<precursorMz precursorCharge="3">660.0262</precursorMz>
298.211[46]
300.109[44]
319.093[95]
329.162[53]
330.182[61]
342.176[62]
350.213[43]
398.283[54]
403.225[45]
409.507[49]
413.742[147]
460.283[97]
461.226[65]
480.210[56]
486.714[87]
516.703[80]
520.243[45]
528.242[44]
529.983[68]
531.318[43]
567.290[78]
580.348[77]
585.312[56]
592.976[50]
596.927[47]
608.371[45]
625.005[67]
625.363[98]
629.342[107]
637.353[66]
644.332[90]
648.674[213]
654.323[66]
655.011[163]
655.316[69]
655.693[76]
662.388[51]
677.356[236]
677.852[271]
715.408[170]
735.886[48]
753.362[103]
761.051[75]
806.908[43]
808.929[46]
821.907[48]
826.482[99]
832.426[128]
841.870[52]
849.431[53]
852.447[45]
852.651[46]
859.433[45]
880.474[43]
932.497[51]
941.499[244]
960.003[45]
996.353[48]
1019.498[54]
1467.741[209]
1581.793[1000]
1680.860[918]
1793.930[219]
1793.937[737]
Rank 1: ALIVNNPSDLPEPSKLDR [0.99]
Mods: none; Chemical formula: C86H144N24O29; Monoisotopic mass: 1977.0531 Da; Explained intensity: 54%; Cleavages seen: 10 of 17; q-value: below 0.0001; From protein: Elongation factor 4 (lepA, A5FLU8); Position in protein: 382-399; Species: Flavobacterium johnsoniae; Order taken from the database: A1-L2, P7-S8, D9-L10, P11-E12, P13-S14, L16-R18
Fragment ions: 298.21 is b3; 403.23 is y3; 531.32 is y4; 585.31 is y10(2+); 625.36 is b6; 677.36 is y12(2+); 677.85 is y12(2+) M+1; 715.41 is y6; 832.43 is y15-NH3(2+); 941.50 is y8; 1467.74 is y13; 1581.79 is y14; 1680.86 is y15; 1793.94 is y16

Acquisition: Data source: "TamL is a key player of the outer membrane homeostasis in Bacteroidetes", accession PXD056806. Sample source (organism): Flavobacterium johnsoniae. Sample conditions: medium: CYE medium. Digestion of the proteins employed trypsin. The instrument was timsTOF Pro.